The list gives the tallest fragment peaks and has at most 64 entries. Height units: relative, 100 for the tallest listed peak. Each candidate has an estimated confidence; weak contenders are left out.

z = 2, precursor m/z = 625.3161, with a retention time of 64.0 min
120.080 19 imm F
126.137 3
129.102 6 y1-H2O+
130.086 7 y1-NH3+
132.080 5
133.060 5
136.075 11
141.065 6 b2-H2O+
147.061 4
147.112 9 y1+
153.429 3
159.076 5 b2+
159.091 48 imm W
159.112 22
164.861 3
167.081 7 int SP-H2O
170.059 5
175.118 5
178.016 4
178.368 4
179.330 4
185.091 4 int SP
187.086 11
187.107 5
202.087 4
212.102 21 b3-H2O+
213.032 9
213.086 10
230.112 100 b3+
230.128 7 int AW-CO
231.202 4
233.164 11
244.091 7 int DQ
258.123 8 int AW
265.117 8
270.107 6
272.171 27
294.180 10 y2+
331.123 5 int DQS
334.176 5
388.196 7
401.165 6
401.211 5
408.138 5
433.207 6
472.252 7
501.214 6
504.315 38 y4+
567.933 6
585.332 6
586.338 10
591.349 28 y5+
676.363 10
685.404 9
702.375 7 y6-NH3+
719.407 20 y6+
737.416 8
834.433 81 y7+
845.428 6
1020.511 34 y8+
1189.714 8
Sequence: GTAWDQSPLFK, confident
PTMs: none | Chemical formula: C58H84N14O17 | Theoretical neutral mass: 1248.6139 Da | Mass error: +3.0 ppm | Bond coverage: 8 of 10 | Species: Candidatus Thiodictyon | Observed mass: 1248.618 Da

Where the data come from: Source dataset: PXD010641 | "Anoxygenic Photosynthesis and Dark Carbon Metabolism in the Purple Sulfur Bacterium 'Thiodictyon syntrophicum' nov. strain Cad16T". The sample analysed here came from Candidatus Thiodictyon syntrophicum str. Cad16. The peptides come from proteins digested with trypsin. Fragmentation was carried out by HCD, with Q Exactive as the instrument.